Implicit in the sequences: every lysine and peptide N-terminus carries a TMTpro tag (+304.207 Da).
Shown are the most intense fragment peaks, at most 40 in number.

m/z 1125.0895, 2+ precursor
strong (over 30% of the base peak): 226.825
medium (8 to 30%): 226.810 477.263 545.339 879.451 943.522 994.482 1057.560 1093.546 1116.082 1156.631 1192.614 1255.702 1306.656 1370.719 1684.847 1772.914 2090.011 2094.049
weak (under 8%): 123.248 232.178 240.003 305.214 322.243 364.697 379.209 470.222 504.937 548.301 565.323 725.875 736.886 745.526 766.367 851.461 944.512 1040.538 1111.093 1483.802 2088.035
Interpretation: GDAW[Dioxidation]IDVVNPATEAVISR
Match confidence: 0.90
PTMs: dioxidation on W4
Chemical formula: C92[13C]7H158N24[15N]2O33
Theoretical neutral mass: 2248.1660 Da
Bond coverage: 9 of 17
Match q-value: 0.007
What each peak is: 305.21 [tag ion] | 470.22 [internal PATEA] | 477.26 [b2] | 545.34 [y5] | 548.30 [b3] | 766.37 [b4] | 851.46 [a5] | 879.45 [b5] | 943.52 [y9] | 994.48 [b6] | 1040.54 [y10-17] | 1057.56 [y10] | 1093.55 [b7] | 1116.08 [prec-18^2] | 1156.63 [y11] | 1192.61 [b8] | 1255.70 [y12] | 1306.66 [b9] | 1370.72 [y13] | 1483.80 [y14] | 1684.85 [y15-17] | 1772.91 [y16]

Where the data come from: Enzyme used for proteolysis: trypsin. Mass spectrometer used: Orbitrap Fusion Lumos.